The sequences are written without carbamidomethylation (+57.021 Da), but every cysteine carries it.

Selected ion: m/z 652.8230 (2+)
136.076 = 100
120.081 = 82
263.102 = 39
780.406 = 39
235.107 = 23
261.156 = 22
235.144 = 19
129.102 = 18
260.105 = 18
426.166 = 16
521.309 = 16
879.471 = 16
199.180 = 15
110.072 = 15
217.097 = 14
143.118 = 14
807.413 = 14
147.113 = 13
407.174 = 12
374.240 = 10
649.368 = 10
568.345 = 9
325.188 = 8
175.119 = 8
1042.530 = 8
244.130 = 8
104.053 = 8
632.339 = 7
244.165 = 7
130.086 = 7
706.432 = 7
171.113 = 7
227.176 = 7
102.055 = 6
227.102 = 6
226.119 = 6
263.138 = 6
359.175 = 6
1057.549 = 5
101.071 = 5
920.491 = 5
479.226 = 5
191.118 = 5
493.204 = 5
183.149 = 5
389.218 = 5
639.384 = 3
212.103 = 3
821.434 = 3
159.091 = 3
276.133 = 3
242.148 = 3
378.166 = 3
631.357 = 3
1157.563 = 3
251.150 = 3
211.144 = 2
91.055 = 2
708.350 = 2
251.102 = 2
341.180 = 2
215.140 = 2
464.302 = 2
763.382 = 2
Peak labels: {"immonium Y": 136.08, "immonium F": 120.08, "b2": 263.10, "y6": 780.41, "a2": 235.11, "y2": 261.16, "int YV-CO": 235.14, "y1-H2O": 129.10, "int MQ": 260.11, "b3": 426.17, "y4": 521.31, "y7": 879.47, "y1": 147.11, "int MQF": 407.17, "y3": 374.24, "y5": 649.37, "y5++": 325.19, "y8": 1042.53, "y2-NH3": 244.13, "immonium M": 104.05, "y5-NH3": 632.34, "y1-NH3": 130.09, "int YV": 263.14, "int VMQ": 359.18, "immonium Q": 101.07, "int QFL": 389.22, "int QF": 276.13, "int DYV": 378.17, "y9": 1157.56, "y6-NH3": 763.38}
Candidate: FDYVMQFLNK
Confidence: 99%
Also possible: -
Mods: none; Formula: C62H89N13O16S; Monoisotopic mass: 1303.6271 Da; Precursor mass error: +3.3 ppm; Matched intensity: 72%; Species: Mus musculus; Neutral mass: 1303.631 Da; Order not fixed by the main ion series: none

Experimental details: In terms of species, the sample is from Mus musculus. Digestion of the proteins employed trypsin. The mass spectrometer was Q Exactive Plus.